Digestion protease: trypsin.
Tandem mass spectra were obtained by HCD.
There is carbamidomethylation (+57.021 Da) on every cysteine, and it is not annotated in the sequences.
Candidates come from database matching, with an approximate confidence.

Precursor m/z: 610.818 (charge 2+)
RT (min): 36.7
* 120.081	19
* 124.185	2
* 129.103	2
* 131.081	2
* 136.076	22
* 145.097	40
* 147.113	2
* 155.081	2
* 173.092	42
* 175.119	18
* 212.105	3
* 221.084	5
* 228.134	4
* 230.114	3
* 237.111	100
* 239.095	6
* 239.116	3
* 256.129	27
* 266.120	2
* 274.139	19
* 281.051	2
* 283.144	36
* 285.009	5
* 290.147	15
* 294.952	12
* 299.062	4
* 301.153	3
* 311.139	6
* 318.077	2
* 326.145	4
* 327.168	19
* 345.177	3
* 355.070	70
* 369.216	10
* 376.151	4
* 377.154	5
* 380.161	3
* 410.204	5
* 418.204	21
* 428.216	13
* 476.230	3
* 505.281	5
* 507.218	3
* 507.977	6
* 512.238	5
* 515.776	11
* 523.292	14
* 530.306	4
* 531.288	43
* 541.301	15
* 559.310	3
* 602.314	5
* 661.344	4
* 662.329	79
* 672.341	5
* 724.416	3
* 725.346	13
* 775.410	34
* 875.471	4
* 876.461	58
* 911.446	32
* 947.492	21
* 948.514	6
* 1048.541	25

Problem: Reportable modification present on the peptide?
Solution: Yes, list deamidation on N10.

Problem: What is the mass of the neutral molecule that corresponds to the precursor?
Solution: 1219.621 Da [(m/z − 1.00728) × 2].

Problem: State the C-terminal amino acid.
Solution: R (arginine).

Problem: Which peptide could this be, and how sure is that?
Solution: TATATLMLQN[Deamidated]R
Estimated confidence: 95%

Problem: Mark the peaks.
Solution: 662.329 (y5), 876.461 (y7), 531.288 (y4), 173.092 (b2), 145.097 (a2), 775.410 (y6), 256.129 (b3-18), 1048.541 (y9), 418.204 (y3), 947.492 (y8), 274.139 (b3), 327.168 (b4-18), 175.119 (y1), 541.301 (b6-18), 290.147 (y2), 428.216 (b5-18), 515.776 (y9-18^2), 672.341 (b7-18), 559.310 (b6), 345.177 (b4), 155.081 (b2-18)

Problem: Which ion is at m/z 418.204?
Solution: m/z 418.204 is labelled y3, which refers to the last 3 residues (QNR), charge 1+.

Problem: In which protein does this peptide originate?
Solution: Cingulin-like protein 1 (CGNL1, Q0VF96), residues 499 to 509.

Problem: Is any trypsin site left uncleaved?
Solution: No site was missed.

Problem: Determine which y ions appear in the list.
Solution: y1, y2, y3, y4, y5, y6, y7, y8 and y9.